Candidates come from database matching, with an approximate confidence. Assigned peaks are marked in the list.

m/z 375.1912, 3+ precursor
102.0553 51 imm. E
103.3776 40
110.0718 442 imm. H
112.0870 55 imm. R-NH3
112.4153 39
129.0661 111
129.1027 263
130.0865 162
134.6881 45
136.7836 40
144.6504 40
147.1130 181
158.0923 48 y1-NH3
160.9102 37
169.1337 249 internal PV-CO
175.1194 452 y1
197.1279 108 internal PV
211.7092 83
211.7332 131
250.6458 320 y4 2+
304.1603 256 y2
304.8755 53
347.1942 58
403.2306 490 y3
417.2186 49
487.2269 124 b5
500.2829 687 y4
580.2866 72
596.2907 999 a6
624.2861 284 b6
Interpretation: SERGGHPVER
Certainty: 99%
Mods: none
Calculated monoisotopic mass: 1122.5530 Da
Error: -1.1 ppm
Share of listed intensity explained: 76%
Bonds covered: 5 of 9
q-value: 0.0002
Order not fixed by the main ion series: S1-G5

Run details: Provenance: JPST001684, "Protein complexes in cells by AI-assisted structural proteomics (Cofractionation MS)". This one is from Bacillus subtilis subsp. subtilis str. 168. Experimental condition: strain: 168. Digest: trypsin. Instrument for these spectra: Q Exactive.